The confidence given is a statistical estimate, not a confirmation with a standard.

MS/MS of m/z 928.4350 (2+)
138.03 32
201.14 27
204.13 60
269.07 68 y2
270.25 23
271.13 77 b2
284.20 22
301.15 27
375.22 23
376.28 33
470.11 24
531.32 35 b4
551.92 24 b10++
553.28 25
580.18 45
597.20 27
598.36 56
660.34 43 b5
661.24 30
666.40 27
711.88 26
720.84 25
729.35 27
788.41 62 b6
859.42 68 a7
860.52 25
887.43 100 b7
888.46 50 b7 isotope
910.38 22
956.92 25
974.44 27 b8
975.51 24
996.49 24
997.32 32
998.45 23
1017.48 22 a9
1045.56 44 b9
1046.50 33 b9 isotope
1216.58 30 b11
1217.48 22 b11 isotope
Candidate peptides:
1. RNPYEQVSAGNGGGSLSY - high
Error: +3.1 ppm | Measured neutral mass: 1854.855 Da | Specificity: one end was not made by the enzyme | Residues whose order the peaks leave open: R1-N2, P3-Y4, G12-L16, S17-Y18

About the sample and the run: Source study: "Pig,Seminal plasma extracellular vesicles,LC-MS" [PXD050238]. Sampled organism(s): Sus scrofa domesticus. Sample details: strain: Yorkshire; material: seminal plasma extracellular vesicles; extract: ultracentrifugation-isolated vesicles, urea lysis, FASP trypsin digest. For digestion, trypsin was used. Fragmentation: HCD; instrument: Orbitrap Fusion. MS2 resolution: low (0.5 m/z tolerance).